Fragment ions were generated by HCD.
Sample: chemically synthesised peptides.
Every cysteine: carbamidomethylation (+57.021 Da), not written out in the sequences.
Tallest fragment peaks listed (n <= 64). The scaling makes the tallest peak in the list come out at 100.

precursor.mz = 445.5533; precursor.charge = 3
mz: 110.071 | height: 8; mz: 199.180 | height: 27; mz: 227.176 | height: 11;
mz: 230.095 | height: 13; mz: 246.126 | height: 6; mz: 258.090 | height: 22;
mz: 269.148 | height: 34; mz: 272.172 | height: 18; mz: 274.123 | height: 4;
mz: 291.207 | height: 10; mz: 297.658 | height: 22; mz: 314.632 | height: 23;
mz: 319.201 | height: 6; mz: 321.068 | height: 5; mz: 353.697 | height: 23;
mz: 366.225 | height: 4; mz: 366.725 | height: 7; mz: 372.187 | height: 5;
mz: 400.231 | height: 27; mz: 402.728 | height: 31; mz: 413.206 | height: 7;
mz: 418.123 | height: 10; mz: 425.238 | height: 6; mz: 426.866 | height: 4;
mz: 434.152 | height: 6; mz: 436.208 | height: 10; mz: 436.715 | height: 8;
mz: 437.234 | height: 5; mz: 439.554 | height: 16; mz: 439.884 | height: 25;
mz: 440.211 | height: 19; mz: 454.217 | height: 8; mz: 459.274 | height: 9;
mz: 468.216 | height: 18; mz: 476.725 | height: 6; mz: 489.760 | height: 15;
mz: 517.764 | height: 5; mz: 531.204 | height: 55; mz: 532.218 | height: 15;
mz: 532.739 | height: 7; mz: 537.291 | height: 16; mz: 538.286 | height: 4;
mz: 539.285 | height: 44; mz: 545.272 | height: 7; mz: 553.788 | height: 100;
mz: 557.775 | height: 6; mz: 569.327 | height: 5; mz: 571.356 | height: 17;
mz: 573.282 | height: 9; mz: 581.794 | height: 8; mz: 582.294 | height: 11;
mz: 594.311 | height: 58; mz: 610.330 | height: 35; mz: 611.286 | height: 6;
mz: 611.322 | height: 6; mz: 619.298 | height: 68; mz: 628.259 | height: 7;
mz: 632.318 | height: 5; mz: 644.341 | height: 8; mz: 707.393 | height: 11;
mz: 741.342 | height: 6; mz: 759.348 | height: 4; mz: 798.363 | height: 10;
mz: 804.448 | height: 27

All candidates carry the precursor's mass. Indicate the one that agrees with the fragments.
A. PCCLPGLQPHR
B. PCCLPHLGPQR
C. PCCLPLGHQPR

Candidate C: PCCLPLGHQPR.

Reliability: 99%
Peak assignments:
m/z 110.071: Imm-H
m/z 230.095: a(2)
m/z 246.126: internal CL-28
m/z 258.090: b(2)
m/z 269.148: y(4)^2+
m/z 272.172: y(2)
m/z 274.123: internal CL
m/z 297.658: y(5)^2+
m/z 321.068: internal CC
m/z 400.231: y(3)
m/z 402.728: y(7)^2+
m/z 418.123: b(3)
m/z 434.152: internal CCL
m/z 439.554: p-18^3+
m/z 439.884: p-18^3+ 13C
m/z 459.274: y(8)^2+
m/z 468.216: b(8)^2+
m/z 531.204: b(4)
m/z 537.291: y(4)
m/z 539.285: y(9)^2+
m/z 594.311: y(5)
m/z 619.298: y(10)^2+
m/z 628.259: b(5)
m/z 707.393: y(6)
m/z 741.342: b(6)
m/z 798.363: b(7)
m/z 804.448: y(7)